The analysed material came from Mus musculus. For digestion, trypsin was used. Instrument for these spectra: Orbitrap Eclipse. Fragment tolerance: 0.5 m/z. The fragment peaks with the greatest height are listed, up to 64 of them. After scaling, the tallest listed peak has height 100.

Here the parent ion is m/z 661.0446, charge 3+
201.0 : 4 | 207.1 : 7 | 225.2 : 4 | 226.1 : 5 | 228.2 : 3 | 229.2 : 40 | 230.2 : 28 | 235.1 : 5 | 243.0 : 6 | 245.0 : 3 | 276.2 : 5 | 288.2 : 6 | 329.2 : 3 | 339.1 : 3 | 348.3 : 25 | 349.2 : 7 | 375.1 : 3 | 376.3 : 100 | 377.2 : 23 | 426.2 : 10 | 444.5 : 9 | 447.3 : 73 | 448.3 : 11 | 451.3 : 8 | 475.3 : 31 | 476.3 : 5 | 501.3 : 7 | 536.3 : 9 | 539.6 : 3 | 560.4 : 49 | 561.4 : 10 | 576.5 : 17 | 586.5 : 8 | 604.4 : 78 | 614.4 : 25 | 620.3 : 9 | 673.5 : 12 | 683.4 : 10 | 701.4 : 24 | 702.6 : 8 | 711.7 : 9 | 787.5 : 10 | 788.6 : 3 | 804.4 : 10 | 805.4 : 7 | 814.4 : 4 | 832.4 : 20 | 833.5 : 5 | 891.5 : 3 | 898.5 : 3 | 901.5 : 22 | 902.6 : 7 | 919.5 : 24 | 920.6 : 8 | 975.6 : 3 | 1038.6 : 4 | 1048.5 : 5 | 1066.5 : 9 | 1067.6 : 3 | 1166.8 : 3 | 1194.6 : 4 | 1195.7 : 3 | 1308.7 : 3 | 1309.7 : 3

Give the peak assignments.
y1 +K[TMT6plex] 376.3, y2 +A 447.3, y3 +L 560.4, y4 +L 673.5, y5 +N 787.5, b1 +[TMT6plex]-V 329.2, b3 +DG 501.3, b4 +I 614.4, b5 +S 701.4, b6 +M 832.4, b7 +S 919.5, b8 +F 1066.5, b9 +Q 1194.6, b10 +N 1308.7, b11^2 +L 711.7, y6-17 898.5, b2-18 426.2, b5-18 683.4, b6-18 814.4, b7-18 901.5, b7-18^2 451.3, b8-18 1048.5, a4 586.5, a6 804.4, y1 iso1 377.2, y2 iso1 448.3, y3 iso1 561.4, y5 iso1 788.6, b6 iso1 833.5, b7-18 iso1 902.6, b7 iso1 920.6, b8 iso1 1067.6, b9 iso1 1195.7

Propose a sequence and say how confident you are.
* [TMT6plex]-VDGISMSFQNLLAK[TMT6plex]	secure

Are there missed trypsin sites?
Zero.

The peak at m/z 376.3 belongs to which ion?
m/z 376.3 corresponds to y1, i.e. the last residue (K), charge 1+.

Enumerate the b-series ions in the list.
b1, b3, b4, b5, b6, b7, b8, b9, b10 and b11.